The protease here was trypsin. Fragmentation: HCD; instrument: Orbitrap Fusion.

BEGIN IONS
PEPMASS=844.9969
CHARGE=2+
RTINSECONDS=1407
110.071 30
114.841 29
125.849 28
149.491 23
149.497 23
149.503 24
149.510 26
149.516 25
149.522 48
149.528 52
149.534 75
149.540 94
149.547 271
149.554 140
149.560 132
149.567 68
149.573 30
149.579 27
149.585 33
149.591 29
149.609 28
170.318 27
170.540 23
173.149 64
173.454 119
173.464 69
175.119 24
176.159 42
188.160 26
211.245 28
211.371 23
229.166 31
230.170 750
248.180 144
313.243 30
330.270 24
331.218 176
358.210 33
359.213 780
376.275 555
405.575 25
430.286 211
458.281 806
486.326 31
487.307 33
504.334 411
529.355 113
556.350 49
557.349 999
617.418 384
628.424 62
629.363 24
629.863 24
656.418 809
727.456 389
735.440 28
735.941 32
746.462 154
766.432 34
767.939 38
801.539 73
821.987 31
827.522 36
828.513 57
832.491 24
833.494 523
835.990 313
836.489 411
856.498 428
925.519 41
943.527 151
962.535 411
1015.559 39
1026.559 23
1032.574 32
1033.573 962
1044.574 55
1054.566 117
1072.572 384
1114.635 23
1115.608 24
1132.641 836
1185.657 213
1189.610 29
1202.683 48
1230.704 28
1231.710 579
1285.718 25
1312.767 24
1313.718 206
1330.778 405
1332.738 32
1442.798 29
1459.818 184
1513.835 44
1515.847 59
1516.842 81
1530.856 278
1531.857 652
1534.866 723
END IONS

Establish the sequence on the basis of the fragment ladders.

The precursor has m/z 844.9969 and charge 2+, which gives a neutral mass of 1687.979 Da.

The y series is read from the C-terminus and starts from water plus a proton (19.018):
y1 376.275: +357.257 = K(+229.16)
y2 504.334: +128.059 = Q
y3 617.418: +113.084 = L/I
y4 746.462: +129.044 = E
y5 833.494: +87.032 = S
y6 962.535: +129.041 = E
y7 1033.573: +71.038 = A
y8 1132.641: +99.068 = V
y9 1231.710: +99.069 = V
y10 1330.778: +99.068 = V
From the last y ion up to MH+: 358.21 = E with the terminal +229.16

Series: b; read from: N-terminus; start: a proton (1.007):
b1 359.213: +358.206 = E with the terminal +229.16
b2 458.281: +99.068 = V
b3 557.349: +99.068 = V
b4 656.418: +99.069 = V
b5 727.456: +71.038 = A
b6 856.498: +129.042 = E
b7 943.527: +87.029 = S
b8 1072.572: +129.045 = E
b9 1185.657: +113.085 = L/I
b10 1313.718: +128.061 = Q
From the last b ion to the whole peptide (MH+, less water): 357.26 = K(+229.16)

Peptide matched to the spectrum: [TMT6plex]-EVVVAESELQK[TMT6plex], computed mass 1687.976 Da. The masses do not tell L from I, so that choice is not read from the ladders.

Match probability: 0.99
Assignments: 230.170 whole tag, 331.218 a1, 359.213 b1, 376.275 y1, 430.286 a2, 458.281 b2, 486.326 y2-H2O, 487.307 y2-NH3, 504.334 y2, 529.355 a3, 557.349 b3, 617.418 y3, 628.424 a4, 656.418 b4, 727.456 b5, 746.462 y4, 833.494 y5, 835.990 prec-H2O++, 836.489 prec-NH3++, 856.498 b6, 925.519 b7-H2O, 943.527 b7, 962.535 y6, 1015.559 y7-H2O, 1033.573 y7, 1044.574 a8, 1054.566 b8-H2O, 1072.572 b8, 1114.635 y8-H2O, 1115.608 y8-NH3, 1132.641 y8, 1185.657 b9, 1231.710 y9, 1285.718 a10, 1312.767 y10-H2O, 1313.718 b10, 1330.778 y10